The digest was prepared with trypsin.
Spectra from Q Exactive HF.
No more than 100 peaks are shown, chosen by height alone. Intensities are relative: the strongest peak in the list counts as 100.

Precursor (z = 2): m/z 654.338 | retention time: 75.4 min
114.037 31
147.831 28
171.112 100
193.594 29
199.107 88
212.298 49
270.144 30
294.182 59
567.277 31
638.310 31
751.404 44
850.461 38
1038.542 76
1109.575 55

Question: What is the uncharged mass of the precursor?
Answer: In daltons, 1306.661, from (m/z − 1.00728) × 2.

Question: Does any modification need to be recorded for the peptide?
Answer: None.

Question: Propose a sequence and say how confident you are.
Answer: TPAGMVLATGDFK
Conf.: confident

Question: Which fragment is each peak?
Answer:
171.112  a2
199.107  b2
1038.542  y10
294.182  y2
1109.575  y11
751.404  y7
850.461  y8
638.310  y6
567.277  y5
270.144  b3

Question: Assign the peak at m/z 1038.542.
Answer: m/z 1038.542 is y10: the last 10 residues (GMVLATGDFK), charge 1+.

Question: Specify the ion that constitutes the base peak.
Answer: m/z 171.112 is identified as a2, representing the first 2 residues (TP), charge 1+, minus CO.